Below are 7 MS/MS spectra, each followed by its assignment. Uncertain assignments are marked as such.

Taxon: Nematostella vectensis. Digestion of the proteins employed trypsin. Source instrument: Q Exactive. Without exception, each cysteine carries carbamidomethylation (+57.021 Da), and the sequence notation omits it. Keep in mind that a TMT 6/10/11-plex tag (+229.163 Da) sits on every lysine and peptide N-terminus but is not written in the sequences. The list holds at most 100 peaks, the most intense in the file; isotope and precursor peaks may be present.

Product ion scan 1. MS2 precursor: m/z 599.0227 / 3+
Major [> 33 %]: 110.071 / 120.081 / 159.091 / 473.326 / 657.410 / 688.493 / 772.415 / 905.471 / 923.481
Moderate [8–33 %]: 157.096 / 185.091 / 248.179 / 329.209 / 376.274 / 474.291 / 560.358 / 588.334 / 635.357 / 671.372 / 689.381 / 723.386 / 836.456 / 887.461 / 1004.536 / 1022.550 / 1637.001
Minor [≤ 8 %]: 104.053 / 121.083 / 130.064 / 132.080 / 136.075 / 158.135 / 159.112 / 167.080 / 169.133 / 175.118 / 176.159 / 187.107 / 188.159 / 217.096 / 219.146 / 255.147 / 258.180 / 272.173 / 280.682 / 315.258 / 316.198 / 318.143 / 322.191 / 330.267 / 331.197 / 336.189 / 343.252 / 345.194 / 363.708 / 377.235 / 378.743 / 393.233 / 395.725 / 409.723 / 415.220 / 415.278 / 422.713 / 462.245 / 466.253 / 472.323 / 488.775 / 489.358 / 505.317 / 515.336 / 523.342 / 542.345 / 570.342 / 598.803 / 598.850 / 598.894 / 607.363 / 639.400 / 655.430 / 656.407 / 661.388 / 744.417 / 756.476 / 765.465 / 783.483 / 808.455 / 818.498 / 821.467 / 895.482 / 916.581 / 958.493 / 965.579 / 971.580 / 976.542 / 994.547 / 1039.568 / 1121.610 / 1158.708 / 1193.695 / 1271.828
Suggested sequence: IMNTFSIVPSPK at M+3
How sure: very strong, 99%
Modifications: only the fixed ones
Fragment annotation:
m/z 104.053: immonium M
m/z 120.081: immonium F
m/z 121.083: immonium F isotope
m/z 157.096: internal-PS-CO
m/z 167.080: internal-PS-H2O
m/z 185.091: internal-PS
m/z 280.682: y3²⁺
m/z 315.258: a1
m/z 329.209: y4²⁺
m/z 343.252: b1
m/z 376.274: y1
m/z 378.743: y5²⁺
m/z 473.326: y2
m/z 474.291: b2
m/z 542.345: y3-H2O
m/z 560.358: y3
m/z 588.334: b3
m/z 639.400: y4-H2O
m/z 657.410: y4
m/z 661.388: a4
m/z 671.372: b4-H2O
m/z 689.381: b4
m/z 756.476: y5
m/z 808.455: a5
m/z 836.456: b5
m/z 895.482: a6
m/z 905.471: b6-H2O
m/z 923.481: b6

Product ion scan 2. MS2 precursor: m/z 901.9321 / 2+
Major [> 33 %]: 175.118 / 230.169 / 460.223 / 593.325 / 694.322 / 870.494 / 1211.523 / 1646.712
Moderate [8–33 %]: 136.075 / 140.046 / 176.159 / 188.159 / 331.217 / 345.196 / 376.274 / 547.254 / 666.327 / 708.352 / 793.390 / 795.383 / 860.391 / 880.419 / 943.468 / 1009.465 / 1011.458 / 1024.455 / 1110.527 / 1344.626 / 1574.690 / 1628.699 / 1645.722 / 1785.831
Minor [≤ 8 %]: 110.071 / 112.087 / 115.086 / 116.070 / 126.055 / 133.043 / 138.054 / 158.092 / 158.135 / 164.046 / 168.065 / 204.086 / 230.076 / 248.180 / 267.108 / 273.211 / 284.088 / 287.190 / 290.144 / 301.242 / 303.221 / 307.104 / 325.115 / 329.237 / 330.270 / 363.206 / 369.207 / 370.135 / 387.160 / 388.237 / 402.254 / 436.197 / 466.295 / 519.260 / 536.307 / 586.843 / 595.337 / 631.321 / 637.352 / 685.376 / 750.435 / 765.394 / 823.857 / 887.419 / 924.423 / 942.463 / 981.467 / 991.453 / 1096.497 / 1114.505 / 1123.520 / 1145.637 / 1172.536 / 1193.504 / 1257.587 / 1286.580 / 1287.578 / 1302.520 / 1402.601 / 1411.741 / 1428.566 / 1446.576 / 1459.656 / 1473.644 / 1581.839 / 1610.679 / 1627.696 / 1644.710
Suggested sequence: TANDNDYVYINDR at M+1
How sure: moderate, 75%
Alternatives: anything else, very weak, 25%
Fragment annotation:
m/z 112.087: immonium R-NH3
m/z 136.075: immonium Y
m/z 158.092: y1-NH3
m/z 175.118: y1
m/z 230.169: tag ion
m/z 290.144: y2
m/z 303.221: a1
m/z 331.217: b1
m/z 387.160: y3-NH3
m/z 402.254: b2
m/z 631.321: b4
m/z 860.391: b6
m/z 942.463: y7
m/z 943.468: y7 isotope

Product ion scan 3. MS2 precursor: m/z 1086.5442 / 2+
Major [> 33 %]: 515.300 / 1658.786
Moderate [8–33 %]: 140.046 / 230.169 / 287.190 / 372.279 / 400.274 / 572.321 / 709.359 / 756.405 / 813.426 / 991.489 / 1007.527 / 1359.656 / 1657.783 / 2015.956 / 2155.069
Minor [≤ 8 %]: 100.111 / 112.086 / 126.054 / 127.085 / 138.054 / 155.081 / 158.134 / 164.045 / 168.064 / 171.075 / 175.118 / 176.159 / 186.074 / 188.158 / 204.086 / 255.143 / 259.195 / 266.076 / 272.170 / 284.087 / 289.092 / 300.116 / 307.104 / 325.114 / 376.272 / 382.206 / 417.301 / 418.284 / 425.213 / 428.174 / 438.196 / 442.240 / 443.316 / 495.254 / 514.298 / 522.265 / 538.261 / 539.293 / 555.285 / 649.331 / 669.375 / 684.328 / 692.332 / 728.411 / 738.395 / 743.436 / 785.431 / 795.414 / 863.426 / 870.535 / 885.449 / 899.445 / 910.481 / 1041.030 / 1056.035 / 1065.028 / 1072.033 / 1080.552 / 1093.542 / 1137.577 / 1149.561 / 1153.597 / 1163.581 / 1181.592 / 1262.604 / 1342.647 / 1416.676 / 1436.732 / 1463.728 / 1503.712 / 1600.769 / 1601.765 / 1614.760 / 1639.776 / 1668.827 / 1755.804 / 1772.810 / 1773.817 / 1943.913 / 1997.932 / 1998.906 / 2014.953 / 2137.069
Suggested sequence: GLDGPSGPP(ox)GTPGQP(ox)GPP(ox)GPR
How sure: moderate, 70%
Alternatives: anything else, very weak, 30%
Fragment annotation:
m/z 112.086: immonium R-NH3
m/z 127.085: internal-GP-CO
m/z 155.081: internal-GP
m/z 171.075: internal-P(ox)G
m/z 175.118: y1
m/z 230.169: tag ion
m/z 255.143: y2-NH3
m/z 259.195: a1
m/z 272.170: y2
m/z 287.190: b1
m/z 372.279: a2
m/z 400.274: b2
m/z 425.213: y4-NH3
m/z 438.196: internal-P(ox)GPP(ox)G
m/z 442.240: y4
m/z 515.300: b3
m/z 522.265: y5-NH3
m/z 538.261: y11-NH3²⁺
m/z 539.293: y5
m/z 572.321: b4
m/z 669.375: b5
m/z 692.332: y7-NH3
m/z 709.359: y7
m/z 728.411: a6
m/z 738.395: b6-H2O
m/z 756.405: b6
m/z 785.431: a7
m/z 795.414: b7-H2O
m/z 813.426: b7
m/z 910.481: b8
m/z 991.489: y10
m/z 1080.552: b10
m/z 1149.561: y12
m/z 1153.597: a11
m/z 1163.581: b11-H2O
m/z 1181.592: b11
m/z 1262.604: y13
m/z 1359.656: y14
m/z 1416.676: y15
m/z 1463.728: b14
m/z 1503.712: y16
m/z 1600.769: y17
m/z 1639.776: y18-H2O
m/z 1657.783: y18
m/z 1772.810: y19

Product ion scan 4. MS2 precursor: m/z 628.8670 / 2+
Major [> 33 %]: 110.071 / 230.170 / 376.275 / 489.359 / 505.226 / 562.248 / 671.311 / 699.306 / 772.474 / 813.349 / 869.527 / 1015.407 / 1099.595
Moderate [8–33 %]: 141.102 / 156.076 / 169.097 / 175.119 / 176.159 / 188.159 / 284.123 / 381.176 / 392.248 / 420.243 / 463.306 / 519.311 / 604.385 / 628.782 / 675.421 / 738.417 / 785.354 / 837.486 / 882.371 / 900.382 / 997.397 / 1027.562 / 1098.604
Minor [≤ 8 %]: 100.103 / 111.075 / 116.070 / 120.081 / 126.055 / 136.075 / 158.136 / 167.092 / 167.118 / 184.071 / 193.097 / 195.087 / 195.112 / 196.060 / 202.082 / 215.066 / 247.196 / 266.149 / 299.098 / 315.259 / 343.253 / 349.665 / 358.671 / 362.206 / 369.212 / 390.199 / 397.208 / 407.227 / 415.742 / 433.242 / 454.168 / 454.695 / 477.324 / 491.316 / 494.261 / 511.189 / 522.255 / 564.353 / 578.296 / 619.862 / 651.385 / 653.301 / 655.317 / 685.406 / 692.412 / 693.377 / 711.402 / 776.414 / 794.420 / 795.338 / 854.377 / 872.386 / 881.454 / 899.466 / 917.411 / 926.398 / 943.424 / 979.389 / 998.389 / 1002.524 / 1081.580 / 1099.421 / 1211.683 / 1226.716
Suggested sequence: W(kyn)VSSTSK
How sure: weak, 40%
Alternatives: anything else, weak, 60%
Fragment annotation:
m/z 230.170: tag ion
m/z 376.275: y1
m/z 392.248: a1
m/z 420.243: b1
m/z 463.306: y2
m/z 491.316: a2
m/z 519.311: b2
m/z 564.353: y3
m/z 619.862: parent-H2O²⁺
m/z 651.385: y4
m/z 693.377: b4
m/z 738.417: y5
m/z 776.414: b5-H2O
m/z 794.420: b5
m/z 837.486: y6
m/z 881.454: b6

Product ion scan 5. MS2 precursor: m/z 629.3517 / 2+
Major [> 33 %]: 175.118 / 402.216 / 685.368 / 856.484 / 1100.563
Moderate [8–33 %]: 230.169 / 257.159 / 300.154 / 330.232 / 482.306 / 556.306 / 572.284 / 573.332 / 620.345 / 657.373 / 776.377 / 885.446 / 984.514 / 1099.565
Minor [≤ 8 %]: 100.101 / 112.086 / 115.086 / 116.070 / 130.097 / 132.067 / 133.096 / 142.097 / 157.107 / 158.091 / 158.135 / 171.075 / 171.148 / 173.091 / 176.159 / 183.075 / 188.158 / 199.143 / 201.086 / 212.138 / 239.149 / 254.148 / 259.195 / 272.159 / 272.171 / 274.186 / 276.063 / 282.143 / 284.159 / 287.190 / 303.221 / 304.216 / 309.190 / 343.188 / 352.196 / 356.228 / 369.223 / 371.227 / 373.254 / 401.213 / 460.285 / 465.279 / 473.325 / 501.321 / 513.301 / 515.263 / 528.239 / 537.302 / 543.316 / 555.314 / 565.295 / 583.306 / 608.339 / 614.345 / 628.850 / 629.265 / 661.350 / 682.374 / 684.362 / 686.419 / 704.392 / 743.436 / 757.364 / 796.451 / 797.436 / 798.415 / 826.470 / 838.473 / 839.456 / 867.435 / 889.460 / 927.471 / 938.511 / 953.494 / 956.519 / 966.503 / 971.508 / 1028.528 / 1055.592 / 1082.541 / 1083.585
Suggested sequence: GDP(ox)GIP(ox)SVVR
How sure: moderate, 75%
Alternatives: anything else, very weak, 25%
Fragment annotation:
m/z 112.086: immonium R-NH3
m/z 157.107: y1-H2O
m/z 158.091: y1-NH3
m/z 171.075: internal-P(ox)G
m/z 171.148: internal-VV-CO
m/z 173.091: internal-P(ox)S-CO
m/z 175.118: y1
m/z 183.075: internal-P(ox)S-H2O
m/z 199.143: internal-VV
m/z 201.086: internal-P(ox)S
m/z 230.169: tag ion
m/z 257.159: y2-NH3
m/z 259.195: a1
m/z 274.186: y2
m/z 282.143: internal-P(ox)SV-H2O
m/z 284.159: internal-P(ox)GI
m/z 287.190: b1
m/z 300.154: internal-P(ox)SV
m/z 356.228: y3-NH3
m/z 373.254: y3
m/z 402.216: b2
m/z 460.285: y4
m/z 515.263: b3
m/z 556.306: y5-NH3
m/z 572.284: b4
m/z 573.332: y5
m/z 583.306: internal-P(ox)GIP(ox)SV
m/z 620.345: parent-H2O²⁺
m/z 657.373: a5
m/z 685.368: b5
m/z 686.419: y6
m/z 743.436: y7
m/z 798.415: b6
m/z 838.473: y8-H2O
m/z 839.456: y8-NH3
m/z 856.484: y8
m/z 867.435: b7-H2O
m/z 885.446: b7
m/z 953.494: y9-H2O
m/z 956.519: a8
m/z 966.503: b8-H2O
m/z 971.508: y9
m/z 984.514: b8
m/z 1055.592: a9
m/z 1083.585: b9

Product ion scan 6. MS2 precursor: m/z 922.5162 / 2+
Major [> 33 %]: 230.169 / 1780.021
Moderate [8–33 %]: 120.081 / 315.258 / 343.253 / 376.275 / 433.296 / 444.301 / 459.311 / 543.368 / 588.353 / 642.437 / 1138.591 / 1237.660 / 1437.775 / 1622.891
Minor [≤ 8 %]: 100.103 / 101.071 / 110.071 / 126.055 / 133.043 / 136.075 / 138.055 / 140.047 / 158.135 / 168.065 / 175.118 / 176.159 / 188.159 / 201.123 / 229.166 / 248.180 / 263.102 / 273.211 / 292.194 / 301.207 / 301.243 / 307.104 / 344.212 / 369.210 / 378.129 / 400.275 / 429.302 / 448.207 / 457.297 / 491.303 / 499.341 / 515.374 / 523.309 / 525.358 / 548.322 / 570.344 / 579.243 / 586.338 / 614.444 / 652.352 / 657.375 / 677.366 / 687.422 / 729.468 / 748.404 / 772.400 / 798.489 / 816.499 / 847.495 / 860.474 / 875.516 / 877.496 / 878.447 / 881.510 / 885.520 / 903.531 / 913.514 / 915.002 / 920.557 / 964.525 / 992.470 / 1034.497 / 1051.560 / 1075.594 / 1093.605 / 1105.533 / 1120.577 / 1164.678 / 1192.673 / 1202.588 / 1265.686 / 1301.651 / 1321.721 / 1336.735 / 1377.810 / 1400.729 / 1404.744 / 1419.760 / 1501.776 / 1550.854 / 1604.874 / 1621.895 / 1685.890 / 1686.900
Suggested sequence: ITVVSSSW(kyn)VEM(ox)K
How sure: strong, 90%
Modifications: oxidation to kynurenine on W8 and oxidation on M11; Protein match: Spectrin beta chain (NEMVEDRAFT_v1g165235, A7S1C0)
Fragment annotation:
m/z 230.169: tag ion
m/z 315.258: a1
m/z 343.253: b1
m/z 376.275: y1
m/z 444.301: b2
m/z 459.311: y2-CH4SO
m/z 515.374: a3
m/z 523.309: y2
m/z 525.358: b3-H2O
m/z 543.368: b3
m/z 588.353: y3-CH4SO
m/z 614.444: a4
m/z 642.437: b4
m/z 652.352: y3
m/z 687.422: y4-CH4SO
m/z 729.468: b5
m/z 798.489: b6-H2O
m/z 816.499: b6
m/z 877.496: y5-CH4SO
m/z 885.520: b7-H2O
m/z 903.531: b7
m/z 913.514: parent-H2O²⁺
m/z 964.525: y6-CH4SO
m/z 1051.560: y7-CH4SO
m/z 1075.594: b8-H2O
m/z 1093.605: b8
m/z 1138.591: y8-CH4SO
m/z 1164.678: a9
m/z 1192.673: b9
m/z 1202.588: y8
m/z 1237.660: y9-CH4SO
m/z 1301.651: y9
m/z 1321.721: b10
m/z 1336.735: y10-CH4SO
m/z 1400.729: y10
m/z 1404.744: b11-CH4SO
m/z 1437.775: y11-CH4SO
m/z 1501.776: y11

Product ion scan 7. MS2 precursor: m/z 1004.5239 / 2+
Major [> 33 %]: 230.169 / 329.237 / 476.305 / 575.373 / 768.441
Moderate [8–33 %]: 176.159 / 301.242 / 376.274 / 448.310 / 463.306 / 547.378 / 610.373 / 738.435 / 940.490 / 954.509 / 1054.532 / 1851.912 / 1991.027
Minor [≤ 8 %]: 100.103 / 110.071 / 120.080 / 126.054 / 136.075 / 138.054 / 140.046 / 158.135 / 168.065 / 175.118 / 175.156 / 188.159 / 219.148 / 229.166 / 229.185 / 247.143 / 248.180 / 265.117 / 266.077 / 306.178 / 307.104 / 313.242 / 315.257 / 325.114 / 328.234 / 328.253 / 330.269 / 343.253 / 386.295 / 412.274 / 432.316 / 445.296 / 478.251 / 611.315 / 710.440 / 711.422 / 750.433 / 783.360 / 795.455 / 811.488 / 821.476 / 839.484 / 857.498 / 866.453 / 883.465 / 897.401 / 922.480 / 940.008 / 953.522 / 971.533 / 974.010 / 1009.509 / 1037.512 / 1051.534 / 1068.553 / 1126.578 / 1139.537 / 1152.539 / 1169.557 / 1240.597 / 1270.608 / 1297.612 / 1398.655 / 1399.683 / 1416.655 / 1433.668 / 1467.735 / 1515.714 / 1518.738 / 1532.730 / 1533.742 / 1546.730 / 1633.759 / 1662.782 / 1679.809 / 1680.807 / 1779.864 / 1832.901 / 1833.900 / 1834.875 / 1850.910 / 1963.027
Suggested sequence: VFVYTN(deam)NGDGTFSK
How sure: strong, 90%
Alternatives: VFVYTNN(deam)GDGTFSK, very weak, 10%
Too few site-determining ions to place the modification firmly.
Modifications: deamidation on N6; Protein match: Integrin alpha-2 domain-containing protein (NEMVEDRAFT_v1g238305, A7RHH6)
Fragment annotation for the first candidate:
m/z 120.080: immonium F
m/z 136.075: immonium Y
m/z 219.148: internal-FV-CO
m/z 230.169: tag ion
m/z 247.143: internal-FV
m/z 265.117: internal-YT
m/z 301.242: a1
m/z 329.237: b1
m/z 376.274: y1
m/z 445.296: y2-H2O
m/z 448.310: a2
m/z 463.306: y2
m/z 476.305: b2
m/z 547.378: a3
m/z 575.373: b3
m/z 610.373: y3
m/z 710.440: a4
m/z 711.422: y4
m/z 738.435: b4
m/z 750.433: y5-H2O
m/z 768.441: y5
m/z 811.488: a5
m/z 821.476: b5-H2O
m/z 839.484: b5
m/z 883.465: y6
m/z 922.480: y7-H2O
m/z 940.490: y7
m/z 954.509: b6
m/z 1037.512: y8-NH3
m/z 1051.534: b7-NH3
m/z 1054.532: y8
m/z 1068.553: b7
m/z 1152.539: y9-NH3
m/z 1169.557: y9
m/z 1240.597: b9
m/z 1270.608: y10
m/z 1297.612: b10
m/z 1398.655: b11
m/z 1433.668: y11
m/z 1515.714: y12-NH3
m/z 1532.730: y12
m/z 1662.782: y13-NH3
m/z 1679.809: y13